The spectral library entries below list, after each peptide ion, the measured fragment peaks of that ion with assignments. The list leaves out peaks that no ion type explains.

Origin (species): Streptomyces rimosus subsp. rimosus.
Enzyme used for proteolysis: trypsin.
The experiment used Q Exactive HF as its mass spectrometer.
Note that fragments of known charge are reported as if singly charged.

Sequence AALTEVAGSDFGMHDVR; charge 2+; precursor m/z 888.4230
143.082	6	b2
175.119	9	y1
197.129	5	internal LT-H2O
215.140	7	internal LT
231.098	11	internal TE
256.165	11	b3
268.166	6	internal ALT-H2O
274.188	44	y2
286.176	10	internal ALT
326.171	5	internal LTE-H2O
330.166	6	internal TEV
339.203	10	b4-H2O
344.183	3	internal LTE
357.214	10	b4
389.216	6	y3
468.247	17	b5-H2O
486.256	12	b5
526.274	7	y4
567.315	7	b6-H2O
585.325	5	b6
714.334	11	y6
861.405	34	y7
976.429	11	y8
1063.464	15	y9
1120.485	75	y10
1191.523	100	y11
1290.592	47	y12
1419.634	20	y13
1502.671	5	b15
1520.684	20	y14
How sure: confident

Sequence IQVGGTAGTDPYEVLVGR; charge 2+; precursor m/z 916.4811
175.120	15	y1
225.124	9	b2-NH3
228.135	6	internal QV
232.141	14	y2
242.151	53	b2
331.209	8	y3
341.219	6	b3
444.294	13	y4
543.365	8	y5
932.523	100	y8
1047.542	14	y9
1148.608	7	y10
1187.605	11	y11-H2O
1205.621	42	y11
1276.654	24	y12
1377.707	8	y13
1434.723	11	y14
1435.714	12	y14 M+1
1473.743	6	y15-H2O
1491.747	45	y15
1590.820	23	y16
How sure: confident

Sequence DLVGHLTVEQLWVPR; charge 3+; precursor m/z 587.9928
158.092	20	y1-NH3
159.091	47	immonium W
175.119	100	y1
201.124	40	a2
229.117	11	b2
255.145	28	y2-NH3
272.172	80	y2
354.215	15	y3-NH3
371.242	30	y3
557.320	81	y4
635.351	16	b6
670.400	12	y5
964.514	12	b9
How sure: confident

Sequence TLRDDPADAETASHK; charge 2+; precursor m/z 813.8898
129.103	5	y1-H2O
147.113	8	y1
187.143	5	a2
197.103	2	internal SH-CO
215.139	3	b2
225.099	8	internal SH
266.161	13	y2-H2O
284.173	23	y2
353.193	2	y3-H2O
371.203	17	y3
442.247	5	y4
486.270	5	b4
543.294	8	y5
601.295	100	b5
663.303	2	b13-H2O(2+)
672.328	2	y6
743.369	20	y7
769.386	3	b7
858.399	2	y8
884.411	43	b8
955.446	7	b9
1008.472	7	y10-H2O
1026.488	55	y10
1084.489	12	b10
1141.508	5	y11
1167.526	8	b11-H2O
1185.538	10	b11
1228.581	7	a12
1256.570	20	b12
1325.603	13	b13-H2O
1343.609	44	b13
1452.673	9	a14
1462.662	9	b14-H2O
1480.667	17	b14
How sure: confident

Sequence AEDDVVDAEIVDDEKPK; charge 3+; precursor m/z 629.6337
147.113	7	y1
159.077	5	internal DA-CO
173.093	100	a2
187.072	8	internal DA
187.108	11	internal DV-CO
201.088	61	b2
215.103	21	internal DV
226.155	5	y2-H2O
231.062	18	internal DD
240.135	8	internal EK-H2O
244.166	26	y2
245.077	8	internal ED
258.145	5	internal EK
286.139	14	internal VDA
314.171	11	internal DVV
316.115	30	b3
330.131	57	internal DDV
342.094	8	internal EDD-H2O
360.105	14	internal EDD
372.262	14	y3
415.183	16	internal VDAE
429.199	22	internal DDVV
459.173	18	internal EDDV
501.304	20	y4
502.216	6	a5
530.208	9	b5
616.333	22	y5
731.359	56	y6
744.304	10	b7
830.427	82	y7
899.425	5	y16-H2O(2+)
943.517	44	y8
1054.542	5	y9-H2O
1055.532	10	y9-NH3
1072.551	32	y9
1126.570	5	y10-NH3
1143.592	29	y10
1240.600	7	y11-H2O
1258.619	60	y11
1357.689	40	y12
1686.803	6	y15
How sure: confident